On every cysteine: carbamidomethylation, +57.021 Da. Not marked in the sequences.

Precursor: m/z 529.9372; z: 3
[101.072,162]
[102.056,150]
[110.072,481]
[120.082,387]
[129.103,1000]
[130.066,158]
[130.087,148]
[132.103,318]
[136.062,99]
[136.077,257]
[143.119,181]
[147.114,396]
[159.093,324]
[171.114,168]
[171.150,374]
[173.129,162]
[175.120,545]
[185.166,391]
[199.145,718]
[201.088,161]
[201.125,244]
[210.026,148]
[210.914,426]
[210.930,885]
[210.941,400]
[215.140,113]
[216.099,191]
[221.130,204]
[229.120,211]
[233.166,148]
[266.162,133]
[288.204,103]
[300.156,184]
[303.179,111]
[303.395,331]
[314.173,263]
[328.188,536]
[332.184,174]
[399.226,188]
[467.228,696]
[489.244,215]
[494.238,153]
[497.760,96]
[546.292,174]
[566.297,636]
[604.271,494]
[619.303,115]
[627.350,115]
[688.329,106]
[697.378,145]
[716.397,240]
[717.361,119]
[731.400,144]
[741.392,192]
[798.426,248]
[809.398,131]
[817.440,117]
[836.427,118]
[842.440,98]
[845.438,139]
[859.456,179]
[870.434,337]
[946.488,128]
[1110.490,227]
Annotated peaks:
175.120: y1
467.228: y3
566.297: y4
809.398: y6
1110.490: y9
688.329: y11²⁺
836.427: b8
185.166: a2
102.056: Imm-E
110.072: Imm-H
136.077: Imm-Y
159.093: Imm-W
Best candidate: LVHKGEDGWVYER
Confidence: very strong
Runners-up: n/a
Precursor error: +3.5 ppm
Intensity explained: 24%
Bonds covered: 7 of 12
Source protein: pyridoxal 5'-phosphate synthase (sgll, Q9VHZ5)
Protein positions: 231-243
Measured neutral mass: 1586.790 Da
Order taken from the database: L1-V2, H3-K4, G5-D7, Y11-E12

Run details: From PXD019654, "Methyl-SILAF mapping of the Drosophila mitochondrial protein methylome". The sample is from Drosophila melanogaster. The peptides come from proteins digested with trypsin. Which fragmentation method? HCD.